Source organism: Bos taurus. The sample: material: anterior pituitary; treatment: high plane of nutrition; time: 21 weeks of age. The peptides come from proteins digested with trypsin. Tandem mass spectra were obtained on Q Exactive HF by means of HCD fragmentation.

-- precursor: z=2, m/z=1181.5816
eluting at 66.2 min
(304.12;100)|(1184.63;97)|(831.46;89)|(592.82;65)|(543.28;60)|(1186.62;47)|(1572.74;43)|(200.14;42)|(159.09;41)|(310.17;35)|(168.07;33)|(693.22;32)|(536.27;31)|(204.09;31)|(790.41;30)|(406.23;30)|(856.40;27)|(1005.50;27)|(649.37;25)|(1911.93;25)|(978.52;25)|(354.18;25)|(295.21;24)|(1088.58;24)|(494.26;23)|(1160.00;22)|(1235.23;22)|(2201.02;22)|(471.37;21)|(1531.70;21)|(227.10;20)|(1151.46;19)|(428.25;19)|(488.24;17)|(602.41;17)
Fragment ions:
mz,ion
406.23,y4
831.46,y8
978.52,y9
1572.74,y14
1911.93,y17
354.18,b4
790.41,b8
1531.70,b14
200.14,y2-H2O
Possible sequences:
1. APQGPPEIYSDTQFPSLQSTAK (90%)
Molecular formula: C105H160N26O36
Bond coverage: 6 of 21
Measured neutral mass: 2361.149 Da